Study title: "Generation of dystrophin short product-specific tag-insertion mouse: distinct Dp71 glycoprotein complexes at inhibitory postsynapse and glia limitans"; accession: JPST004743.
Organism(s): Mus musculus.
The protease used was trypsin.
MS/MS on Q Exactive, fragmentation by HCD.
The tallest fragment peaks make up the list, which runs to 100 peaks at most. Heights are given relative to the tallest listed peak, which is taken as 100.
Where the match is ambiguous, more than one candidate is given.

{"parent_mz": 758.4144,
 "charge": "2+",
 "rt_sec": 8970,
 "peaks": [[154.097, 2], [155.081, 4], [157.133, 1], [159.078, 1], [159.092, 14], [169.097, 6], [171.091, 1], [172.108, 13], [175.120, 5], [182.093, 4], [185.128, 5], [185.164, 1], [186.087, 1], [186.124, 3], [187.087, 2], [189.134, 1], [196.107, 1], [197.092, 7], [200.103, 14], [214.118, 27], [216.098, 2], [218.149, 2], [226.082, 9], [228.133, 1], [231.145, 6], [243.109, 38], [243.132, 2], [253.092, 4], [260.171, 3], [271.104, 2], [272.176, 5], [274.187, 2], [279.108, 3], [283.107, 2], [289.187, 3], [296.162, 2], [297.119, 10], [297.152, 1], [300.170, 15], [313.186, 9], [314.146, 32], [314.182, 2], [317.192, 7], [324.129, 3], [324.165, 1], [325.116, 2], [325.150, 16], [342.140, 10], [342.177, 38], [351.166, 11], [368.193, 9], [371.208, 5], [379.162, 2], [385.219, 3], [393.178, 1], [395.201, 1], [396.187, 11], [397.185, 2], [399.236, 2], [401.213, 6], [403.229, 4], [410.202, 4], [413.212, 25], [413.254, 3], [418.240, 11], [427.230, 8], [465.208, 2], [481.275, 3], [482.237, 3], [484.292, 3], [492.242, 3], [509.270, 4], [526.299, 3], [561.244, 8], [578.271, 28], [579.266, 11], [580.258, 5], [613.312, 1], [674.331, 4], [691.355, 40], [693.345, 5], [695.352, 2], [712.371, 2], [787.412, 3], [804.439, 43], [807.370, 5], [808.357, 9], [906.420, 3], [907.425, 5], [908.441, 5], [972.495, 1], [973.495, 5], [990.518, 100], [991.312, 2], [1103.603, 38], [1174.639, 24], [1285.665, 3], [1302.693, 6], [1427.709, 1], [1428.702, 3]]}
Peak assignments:
189.13: y_1 +R[+14.0157]
260.17: y_2 +A
317.19: y_3 +G
418.24: y_4 +T
578.27: y_5 +C[+57.0215]
691.36: y_6 +L
804.44: y_7 +L
990.52: y_8 +W
1103.60: y_9 +I
1174.64: y_10 +A
1302.69: y_11 +Q
214.12: b_2 +VN
342.18: b_3 +Q
413.21: b_4 +A
526.30: b_5 +I
712.37: b_6 +W
172.11: y_1-NH3
300.17: y_3-NH3
401.21: y_4-NH3
561.24: y_5-NH3
674.33: y_6-NH3
787.41: y_7-NH3
973.50: y_8-NH3
1285.67: y_11-NH3
196.11: b_2-H2O
197.09: b_2-NH3
324.17: b_3-H2O
325.15: b_3-NH3
395.20: b_4-H2O
396.19: b_4-NH3
509.27: b_5-NH3
695.35: b_6-NH3
186.12: a_2
314.18: a_3
385.22: a_4
157.13: int(AI-CO)
185.13: int(AI)
200.10: int(QA)
243.11: int(NQ)
313.19: int(QAI)
314.15: int(NQA)
371.21: int(AIW)
413.25: int(IWL)
427.23: int(NQAI)
484.29: int(AIWL)
159.09: imm. W
Top candidate: VNQAIWLLC[+57.0215]TGAR[+14.0157]
Estimated probability: 0.90
Mods: carbamidomethylation on C9 and methylation on R13
Bonds covered: 11 of 12
From protein: Small ribosomal subunit protein uS7 (Rps5, P97461)